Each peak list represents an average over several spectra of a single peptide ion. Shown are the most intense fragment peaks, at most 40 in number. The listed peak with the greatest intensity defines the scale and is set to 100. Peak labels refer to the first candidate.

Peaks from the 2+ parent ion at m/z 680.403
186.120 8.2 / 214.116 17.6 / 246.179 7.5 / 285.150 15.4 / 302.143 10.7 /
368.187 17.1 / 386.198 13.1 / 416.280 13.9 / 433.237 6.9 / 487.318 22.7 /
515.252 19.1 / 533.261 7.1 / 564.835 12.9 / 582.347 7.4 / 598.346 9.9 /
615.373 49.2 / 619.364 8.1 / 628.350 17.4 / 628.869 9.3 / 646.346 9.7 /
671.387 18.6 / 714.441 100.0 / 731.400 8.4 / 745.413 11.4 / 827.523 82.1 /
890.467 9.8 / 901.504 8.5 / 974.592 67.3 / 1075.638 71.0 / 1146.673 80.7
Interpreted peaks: y7 = 714.44 | y8 = 827.52 | y11 = 1146.67 | y10 = 1075.64 | y9 = 974.59 | y6 = 615.37 | y5 = 487.32 | b5-H2O = 515.25 | precursor-H2O^2+ = 671.39 | b2 = 214.12 | b4-H2O = 368.19 | b3 = 285.15 | y4 = 416.28 | b4 = 386.20 | y11-H2O^2+ = 564.84 | b7 = 745.41 | y6-NH3 = 598.35 | b6 = 646.35 | a2 = 186.12 | y2 = 246.18 | b5 = 533.26 | int. ATFL = 433.24
Proposed peptides:
* NVATFLVQAGIVK	0.99
Modified residues: none | Elemental formula: C63H106N16O17 | Cleavages seen: 9 of 12

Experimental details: Biological source: Zea mays. Acquired with CID fragmentation.